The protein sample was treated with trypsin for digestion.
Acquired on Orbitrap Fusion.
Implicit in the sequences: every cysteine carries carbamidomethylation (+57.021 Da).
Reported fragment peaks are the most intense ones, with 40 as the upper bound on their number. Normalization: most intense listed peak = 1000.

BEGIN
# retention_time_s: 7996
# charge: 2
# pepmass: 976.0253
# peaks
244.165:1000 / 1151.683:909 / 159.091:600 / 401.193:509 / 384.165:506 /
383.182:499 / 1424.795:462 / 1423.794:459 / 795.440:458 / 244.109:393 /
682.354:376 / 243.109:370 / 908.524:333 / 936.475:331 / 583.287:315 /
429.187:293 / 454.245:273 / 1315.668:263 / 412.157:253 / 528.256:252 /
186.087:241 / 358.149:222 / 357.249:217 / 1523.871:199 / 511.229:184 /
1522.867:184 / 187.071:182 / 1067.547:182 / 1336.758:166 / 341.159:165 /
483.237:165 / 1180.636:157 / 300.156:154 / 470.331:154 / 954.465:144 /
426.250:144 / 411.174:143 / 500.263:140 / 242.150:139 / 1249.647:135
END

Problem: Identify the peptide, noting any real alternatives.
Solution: {"ANGWVSGQPWGIEVLLPK": 0.98}

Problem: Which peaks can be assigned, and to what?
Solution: 159.091 immonium W; 186.087 b2; 243.109 b3; 244.109 int. GW; 244.165 y2; 300.156 int. GIE; 341.159 int. PWG; 357.249 y3; 358.149 int. NGW; 401.193 a4; 411.174 b4-H2O; 412.157 b4-NH3; 429.187 b4; 454.245 int. PWGI; 470.331 y4; 500.263 a5; 511.229 b5-NH3; 528.256 b5; 583.287 int. PWGIE; 682.354 int. PWGIEV; 1151.683 y10; 1336.758 y12; 1423.794 y13; 1424.795 y13 isotope; 1522.867 y14; 1523.871 y14 isotope